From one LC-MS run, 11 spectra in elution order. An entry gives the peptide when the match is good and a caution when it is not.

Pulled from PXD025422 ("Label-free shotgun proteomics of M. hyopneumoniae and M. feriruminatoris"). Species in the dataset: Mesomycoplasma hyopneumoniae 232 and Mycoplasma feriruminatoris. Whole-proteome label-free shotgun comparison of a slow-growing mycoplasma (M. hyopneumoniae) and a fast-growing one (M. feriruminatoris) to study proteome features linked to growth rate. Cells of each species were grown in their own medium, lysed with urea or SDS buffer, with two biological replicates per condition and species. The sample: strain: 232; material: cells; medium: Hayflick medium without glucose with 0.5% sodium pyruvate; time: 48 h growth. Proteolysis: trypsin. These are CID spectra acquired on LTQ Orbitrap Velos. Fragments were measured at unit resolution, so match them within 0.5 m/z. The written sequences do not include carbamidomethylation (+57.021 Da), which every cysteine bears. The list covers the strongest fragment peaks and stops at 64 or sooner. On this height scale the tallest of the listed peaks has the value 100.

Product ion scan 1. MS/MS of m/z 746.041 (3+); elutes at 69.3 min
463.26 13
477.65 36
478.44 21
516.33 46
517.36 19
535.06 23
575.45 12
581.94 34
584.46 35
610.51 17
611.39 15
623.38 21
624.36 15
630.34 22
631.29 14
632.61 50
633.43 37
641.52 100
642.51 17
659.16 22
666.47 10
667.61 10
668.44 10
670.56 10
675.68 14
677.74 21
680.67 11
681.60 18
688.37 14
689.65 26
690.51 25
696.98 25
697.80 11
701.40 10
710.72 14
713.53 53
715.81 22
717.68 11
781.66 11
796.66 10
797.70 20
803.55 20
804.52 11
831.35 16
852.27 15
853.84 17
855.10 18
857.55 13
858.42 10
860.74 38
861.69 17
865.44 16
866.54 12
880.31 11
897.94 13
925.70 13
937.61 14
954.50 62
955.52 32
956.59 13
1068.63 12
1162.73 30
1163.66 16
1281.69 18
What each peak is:
516.33: y4
630.34: y5 +N
857.55: y7 +LN
954.50: y8 +P
1068.63: y9 +N
535.06: y9++
713.53: y12++ +DLE
463.26: b8++
584.46: b10++ +LE
1281.69: b11 +N
641.52: b11++
803.55: b14++ +PLN
860.74: b15++ +N
575.45: b10-H2O++
517.36: y4 isotope
955.52: y8 isotope
Match: KPFNHEGDLENPLNNPMLR picked at isotope +1
How sure: good
Share of listed intensity explained: 38% | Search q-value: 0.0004 | Source protein: Uncharacterized protein (mhp445, Q600L0)

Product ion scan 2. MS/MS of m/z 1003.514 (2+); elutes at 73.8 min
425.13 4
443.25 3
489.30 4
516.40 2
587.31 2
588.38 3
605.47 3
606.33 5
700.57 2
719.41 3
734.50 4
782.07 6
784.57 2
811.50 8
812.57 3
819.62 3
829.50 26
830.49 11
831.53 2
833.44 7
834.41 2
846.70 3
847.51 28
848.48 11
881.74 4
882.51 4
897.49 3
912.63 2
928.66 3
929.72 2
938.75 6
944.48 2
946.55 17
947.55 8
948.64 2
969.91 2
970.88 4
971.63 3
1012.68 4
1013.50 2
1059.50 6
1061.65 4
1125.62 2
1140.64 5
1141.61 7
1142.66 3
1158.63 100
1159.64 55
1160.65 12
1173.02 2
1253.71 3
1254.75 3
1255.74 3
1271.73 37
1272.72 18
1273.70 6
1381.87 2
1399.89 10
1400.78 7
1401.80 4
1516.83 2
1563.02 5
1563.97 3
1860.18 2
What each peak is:
489.30: y4
719.41: y6 +TE
833.44: y7 +N
946.55: y8 +L
1061.65: y9 +D
1158.63: y10 +P
1271.73: y11 +L
1399.89: y12 +K
700.57: y12++
782.07: y13++ +Y
938.75: y16++ +IAE
443.25: b4
606.33: b5 +Y
734.50: b6 +K
847.51: b7 +L
944.48: b8 +P
1059.50: b9 +D
1516.83: b13
928.66: y8-H2O
1140.64: y10-H2O
1141.61: y10-NH3
1253.71: y11-H2O
1254.75: y11-NH3
1381.87: y12-H2O
588.38: b5-H2O
829.50: b7-H2O
819.62: a7
834.41: y7 isotope
848.48: b7 isotope
947.55: y8 isotope
1142.66: y10-NH3 isotope
1159.64: y10 isotope
1255.74: y11-NH3 isotope
1272.72: y11 isotope
1400.78: y12 isotope
Match: EIAEYKLPDLNTENLDK picked at isotope +1
How sure: firm
Share of listed intensity explained: 79% | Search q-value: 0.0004 | Source protein: Large ribosomal subunit protein uL11 (rplK, Q600J6)

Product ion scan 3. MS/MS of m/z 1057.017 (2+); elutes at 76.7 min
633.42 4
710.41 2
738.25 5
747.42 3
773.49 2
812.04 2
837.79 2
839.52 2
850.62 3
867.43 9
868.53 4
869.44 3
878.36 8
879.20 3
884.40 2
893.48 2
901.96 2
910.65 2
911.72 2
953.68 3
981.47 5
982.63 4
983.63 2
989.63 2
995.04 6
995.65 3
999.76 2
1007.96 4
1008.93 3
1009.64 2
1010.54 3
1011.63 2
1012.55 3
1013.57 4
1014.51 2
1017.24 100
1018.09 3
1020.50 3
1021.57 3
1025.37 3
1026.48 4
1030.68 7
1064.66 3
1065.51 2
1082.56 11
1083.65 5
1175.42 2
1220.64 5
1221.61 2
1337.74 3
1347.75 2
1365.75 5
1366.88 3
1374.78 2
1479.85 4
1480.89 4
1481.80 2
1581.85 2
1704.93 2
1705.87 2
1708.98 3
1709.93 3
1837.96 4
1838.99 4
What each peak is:
633.42: y5
747.42: y6 +N
1030.68: y8 +PW
1374.78: y11 +ENT
867.43: b7
981.47: b8 +N
1082.56: b9 +T
1365.75: b11 +PW
1479.85: b12 +N
1708.98: b14 +TQ
1837.96: b15 +E
1012.55: y8-H2O
1013.57: y8-NH3
1704.93: y14-NH3
850.62: b7-NH3
1064.66: b9-H2O
1347.75: b11-H2O
710.41: a6
839.52: a7
1337.74: a11
868.53: b7 isotope
1014.51: y8-NH3 isotope
1083.65: b9 isotope
1366.88: b11 isotope
1480.89: b12 isotope
1705.87: y14-NH3 isotope
1709.93: b14 isotope
1838.99: b15 isotope
Match: RAYFSLENTPWNTQEQK picked at isotope +1
How sure: firm
Share of listed intensity explained: 35% | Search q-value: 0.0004 | Source protein: P60-like lipoprotein (mhp364, Q600U0)

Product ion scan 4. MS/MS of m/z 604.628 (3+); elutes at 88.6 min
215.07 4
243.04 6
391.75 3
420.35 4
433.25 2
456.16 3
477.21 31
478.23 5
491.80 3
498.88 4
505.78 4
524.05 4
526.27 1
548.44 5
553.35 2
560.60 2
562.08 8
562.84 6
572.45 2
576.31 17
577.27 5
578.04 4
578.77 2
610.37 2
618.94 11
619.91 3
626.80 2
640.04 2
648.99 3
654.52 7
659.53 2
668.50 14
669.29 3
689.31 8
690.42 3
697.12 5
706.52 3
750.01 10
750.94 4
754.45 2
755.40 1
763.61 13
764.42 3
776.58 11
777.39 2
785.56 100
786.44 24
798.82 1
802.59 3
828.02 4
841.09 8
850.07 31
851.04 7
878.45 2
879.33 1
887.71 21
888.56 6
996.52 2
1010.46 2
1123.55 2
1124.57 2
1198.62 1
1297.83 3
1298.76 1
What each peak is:
420.35: y4
477.21: y5 +G
576.31: y6 +V
689.31: y7 +L
802.59: y8 +L
648.99: y12++
706.52: y13++ +D
750.01: y14++ +S
785.56: y15++ +A
850.07: y16++ +E
243.04: b2 +IE
456.16: b8++
505.78: b9++ +V
1123.55: b10 +L
562.08: b10++
618.94: b11++ +L
668.50: b12++ +V
776.58: y15-H2O++
841.09: y16-H2O++
215.07: a2
478.23: y5 isotope
577.27: y6 isotope
690.42: y7 isotope
1124.57: b10 isotope
Match: IEASDLDEVLLVGGSTR with a calcium ion in place of two protons (+37.947 Da); the site is not settled
How sure: good
Source protein: Chaperone protein DnaK (dnaK, Q49539)

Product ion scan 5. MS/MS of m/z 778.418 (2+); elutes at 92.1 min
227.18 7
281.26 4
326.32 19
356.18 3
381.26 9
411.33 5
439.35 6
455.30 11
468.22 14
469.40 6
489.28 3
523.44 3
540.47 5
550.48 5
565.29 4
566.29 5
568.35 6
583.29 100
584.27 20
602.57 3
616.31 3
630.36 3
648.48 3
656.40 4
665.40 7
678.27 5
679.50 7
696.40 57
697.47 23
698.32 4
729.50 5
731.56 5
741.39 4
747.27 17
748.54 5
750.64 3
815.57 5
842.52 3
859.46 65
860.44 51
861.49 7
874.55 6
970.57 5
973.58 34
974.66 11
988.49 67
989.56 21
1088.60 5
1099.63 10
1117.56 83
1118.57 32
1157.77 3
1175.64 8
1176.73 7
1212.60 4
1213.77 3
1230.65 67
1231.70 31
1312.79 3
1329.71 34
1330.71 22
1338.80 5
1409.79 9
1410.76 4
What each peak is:
381.26: y3 +YAK
468.22: y4 +S
583.29: y5 +N(+0.98)
696.40: y6 +L
859.46: y7 +Y
988.49: y8 +E
1117.56: y9 +E
1230.65: y10 +I
1329.71: y11 +V
665.40: y11++
227.18: b2 +LL
326.32: b3 +V
439.35: b4 +I
568.35: b5 +E
697.47: b6 +E
973.58: b8 +YL
1088.60: b9 +N(+0.98)
1175.64: b10 +S
1338.80: b11 +Y
1409.79: b12 +A
565.29: y5-H2O
566.29: y5-NH3
970.57: y8-H2O
1099.63: y9-H2O
1212.60: y10-H2O
550.48: b5-H2O
1157.77: b10-H2O
411.33: a4
540.47: a5
584.27: y5 isotope
698.32: b6 isotope
974.66: b8 isotope
989.56: y8 isotope
1118.57: y9 isotope
1176.73: b10 isotope
1213.77: y10-H2O isotope
1231.70: y10 isotope
1330.71: y11 isotope
1410.76: b12 isotope
Match: LLVIEEYLN(+0.98)SYAK
How sure: firm
Share of listed intensity explained: 83% | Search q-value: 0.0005 | Source protein: Enolase (eno, Q601S2)

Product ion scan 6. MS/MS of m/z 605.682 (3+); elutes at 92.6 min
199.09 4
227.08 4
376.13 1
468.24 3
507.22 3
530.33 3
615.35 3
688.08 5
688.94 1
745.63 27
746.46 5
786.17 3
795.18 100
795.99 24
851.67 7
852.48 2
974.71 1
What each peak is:
615.35: y5
688.08: y12++
745.63: y13++ +N(+0.98)
795.18: y14++ +V
530.33: y14+++
851.67: y15++ +L
227.08: b2 +IL
974.71: b9
786.17: y14-H2O++
199.09: a2
Match: ILVN(+0.98)GITDFLIPENKK
How sure: good
Share of listed intensity explained: 80% | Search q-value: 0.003 | Source protein: methylmalonate-semialdehyde dehydrogenase (CoA acylating) (mmsA, Q601P8)

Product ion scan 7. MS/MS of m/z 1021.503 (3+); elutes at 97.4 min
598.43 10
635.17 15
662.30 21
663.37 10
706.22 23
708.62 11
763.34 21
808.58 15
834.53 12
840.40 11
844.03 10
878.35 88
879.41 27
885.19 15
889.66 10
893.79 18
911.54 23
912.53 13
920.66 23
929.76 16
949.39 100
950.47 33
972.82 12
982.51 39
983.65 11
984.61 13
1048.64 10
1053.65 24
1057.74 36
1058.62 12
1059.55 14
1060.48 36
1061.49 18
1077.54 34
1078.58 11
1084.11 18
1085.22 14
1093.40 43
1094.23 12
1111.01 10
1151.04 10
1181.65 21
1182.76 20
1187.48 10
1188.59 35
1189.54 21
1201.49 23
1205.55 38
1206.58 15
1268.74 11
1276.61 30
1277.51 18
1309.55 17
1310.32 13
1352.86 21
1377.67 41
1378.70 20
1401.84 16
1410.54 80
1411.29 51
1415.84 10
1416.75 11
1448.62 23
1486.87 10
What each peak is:
662.30: y6
763.34: y7 +T
878.35: y8 +N(+0.98)
949.39: y9 +A
1077.54: y10 +Q
1205.55: y11 +Q
1276.61: y12 +A
1377.67: y13 +T
1448.62: y14 +A
598.43: b5
840.40: b7 +IE
911.54: b8 +A
982.51: b9 +A
1053.65: b10 +A
1181.65: b11 +Q
1268.74: b12 +S
1415.84: b13 +F
708.62: b13++
1486.87: b14 +A
929.76: b18++
1057.74: b20++ +QQ
1093.40: b21++ +A
1151.04: b22++ +N(+0.98)
1352.86: b26++
1410.54: b27++ +D
1060.48: y10-NH3
1187.48: y11-H2O
834.53: b16-H2O++
920.66: b18-H2O++
1048.64: b20-H2O++
1084.11: b21-H2O++
663.37: y6 isotope
879.41: y8 isotope
912.53: b8 isotope
950.47: y9 isotope
983.65: b9 isotope
1061.49: y10-NH3 isotope
1078.58: y10 isotope
1206.58: y11 isotope
1277.51: y12 isotope
1378.70: y13 isotope
1416.75: b13 isotope
Match: LKLDQIEAAAQSFAQATAQQAN(+0.98)TSESDPK
How sure: firm
Share of listed intensity explained: 73% | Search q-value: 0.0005 | Source protein: Chaperone protein DnaK (dnaK, Q49539)

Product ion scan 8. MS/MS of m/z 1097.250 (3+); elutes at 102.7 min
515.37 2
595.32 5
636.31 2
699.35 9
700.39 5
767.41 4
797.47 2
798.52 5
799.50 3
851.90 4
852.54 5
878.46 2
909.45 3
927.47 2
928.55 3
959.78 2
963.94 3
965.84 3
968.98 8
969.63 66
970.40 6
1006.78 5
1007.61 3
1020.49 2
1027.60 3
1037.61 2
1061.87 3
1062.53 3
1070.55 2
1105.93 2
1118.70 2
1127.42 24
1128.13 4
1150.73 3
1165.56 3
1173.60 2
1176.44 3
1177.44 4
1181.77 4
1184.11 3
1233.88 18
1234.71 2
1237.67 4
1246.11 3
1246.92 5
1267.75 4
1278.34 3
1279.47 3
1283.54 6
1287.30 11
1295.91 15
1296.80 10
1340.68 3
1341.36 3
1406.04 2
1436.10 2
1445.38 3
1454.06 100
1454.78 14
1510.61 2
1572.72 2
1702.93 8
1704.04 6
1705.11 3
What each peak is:
636.31: y6
1702.93: y17
851.90: y17++
1070.55: y21++
1127.42: y22++ +L
1233.88: y24++ +NV
1340.68: y26++ +N(+0.98)V
1454.06: y28++ +PE
1510.61: y29++ +I
1037.61: b10
1020.49: b10-NH3
969.63: y28+++ or b19-H2O++
1704.04: y17 isotope
Match: GNVIPEN(+0.98)VNVLPINIPIGTQFSHAAGIAYAAK
How sure: tentative
Alternative assignments: GNVIPENVN(+0.98)VLPINIPIGTQFSHAAGIAYAAK (tentative)
Source protein: Pyruvate dehydrogenase E1 component subunit alpha (pdhA, Q601D7)

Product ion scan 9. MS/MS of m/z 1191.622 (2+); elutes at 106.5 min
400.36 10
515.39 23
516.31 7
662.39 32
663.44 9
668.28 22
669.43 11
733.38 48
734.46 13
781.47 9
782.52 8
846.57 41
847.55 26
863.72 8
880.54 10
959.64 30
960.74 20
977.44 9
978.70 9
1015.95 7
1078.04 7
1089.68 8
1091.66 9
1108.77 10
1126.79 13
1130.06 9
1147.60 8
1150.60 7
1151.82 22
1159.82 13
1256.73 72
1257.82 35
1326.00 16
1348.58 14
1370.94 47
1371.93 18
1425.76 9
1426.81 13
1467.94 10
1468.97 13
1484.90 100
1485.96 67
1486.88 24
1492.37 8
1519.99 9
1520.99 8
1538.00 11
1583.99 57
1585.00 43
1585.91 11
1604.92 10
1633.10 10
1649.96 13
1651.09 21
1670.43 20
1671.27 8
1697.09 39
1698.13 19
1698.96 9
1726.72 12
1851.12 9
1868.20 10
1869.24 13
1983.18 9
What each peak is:
400.36: y3 +QPR
515.39: y4 +D
662.39: y5 +F
733.38: y6 +A
846.57: y7 +L
959.64: y8 +I
1159.82: y10 +AE
1256.73: y11 +P
1370.94: y12 +N
1484.90: y13 +N
1583.99: y14 +V
1697.09: y15 +L
1126.79: b10
1649.96: b15
1868.20: b17 +AF
1983.18: b18 +D
781.47: b7-H2O
880.54: b8-H2O
1108.77: b10-H2O
1851.12: b17-NH3
516.31: y4 isotope
663.44: y5 isotope
734.46: y6 isotope
847.55: y7 isotope
960.74: y8 isotope
1257.82: y11 isotope
1371.93: y12 isotope
1485.96: y13 isotope
1585.00: y14 isotope
1698.13: y15 isotope
1869.24: b17 isotope
Match: ETIN(+0.98)NILVNNPAEILAFDQPR
How sure: fair
Alternative assignments: ETINN(+0.98)ILVNNPAEILAFDQPR (speculative)
Source protein: Phosphotriesterase-related protein (mhp389, Q600R5)

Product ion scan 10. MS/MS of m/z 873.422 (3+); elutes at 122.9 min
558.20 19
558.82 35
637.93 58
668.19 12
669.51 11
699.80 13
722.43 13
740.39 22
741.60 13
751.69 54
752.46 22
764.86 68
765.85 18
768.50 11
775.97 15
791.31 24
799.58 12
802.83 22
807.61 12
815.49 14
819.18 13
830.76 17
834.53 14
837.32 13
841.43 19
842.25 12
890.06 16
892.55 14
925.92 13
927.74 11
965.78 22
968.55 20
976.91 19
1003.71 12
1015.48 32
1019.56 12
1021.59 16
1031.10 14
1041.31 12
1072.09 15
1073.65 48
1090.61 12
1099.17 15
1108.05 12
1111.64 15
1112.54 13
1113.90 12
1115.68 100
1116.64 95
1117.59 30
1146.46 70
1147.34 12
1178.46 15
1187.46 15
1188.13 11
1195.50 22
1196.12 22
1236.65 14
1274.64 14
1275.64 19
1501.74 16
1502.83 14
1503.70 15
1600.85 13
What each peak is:
740.39: y6
1115.68: y9 +PDY
819.18: y13++
892.55: y14++ +F
965.78: y15++ +F
1073.65: y17++ +SQ
1195.50: y19++ +PF
834.53: b7
751.69: b12++
1041.31: b17++
722.43: y6-H2O
Match: NLPFSQFFEN(+0.98)NYPDYGFYIIK picked at isotope +1
How sure: tentative
Alternative assignments: NLPFSQFFENN(+0.98)YPDYGFYIIK picked at isotope +1 (speculative); NLPFSQFFENNYPDYGFYIIK picked at isotope +2 (speculative)
Source protein: Uncharacterized protein (mhp385, Q600R9)

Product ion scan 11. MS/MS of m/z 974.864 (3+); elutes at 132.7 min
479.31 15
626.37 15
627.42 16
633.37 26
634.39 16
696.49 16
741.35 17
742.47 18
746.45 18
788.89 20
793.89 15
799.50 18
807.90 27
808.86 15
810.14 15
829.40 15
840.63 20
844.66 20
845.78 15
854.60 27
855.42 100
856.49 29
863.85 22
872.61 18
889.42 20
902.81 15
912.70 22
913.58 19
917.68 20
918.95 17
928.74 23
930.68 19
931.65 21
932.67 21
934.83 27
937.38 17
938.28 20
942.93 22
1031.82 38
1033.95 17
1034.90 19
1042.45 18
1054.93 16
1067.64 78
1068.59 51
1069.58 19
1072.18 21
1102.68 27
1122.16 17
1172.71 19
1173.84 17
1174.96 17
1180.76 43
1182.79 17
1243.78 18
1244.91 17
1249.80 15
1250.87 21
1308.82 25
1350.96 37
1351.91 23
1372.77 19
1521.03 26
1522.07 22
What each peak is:
479.31: y4
626.37: y5 +F
741.35: y6 +D
855.42: y7 +N
1067.64: y9 +LV
1180.76: y10 +I
1308.82: y11 +Q
844.66: b8
931.65: b9 +S
1172.71: b11 +QL
1243.78: b12 +A
807.90: b15++ +QNQ
856.49: y7 isotope
1068.59: y9 isotope
1173.84: b11 isotope
1244.91: b12 isotope
Match: KLAFISALSQLAQNQQILVNDFSMNK picked at isotope +1
How sure: tentative
Alternative assignments: KLAFISALSQLAQ(+0.98)NQQILVNDFSMNK (speculative); KLAFISALSQLAQN(+0.98)QQILVNDFSMNK (speculative)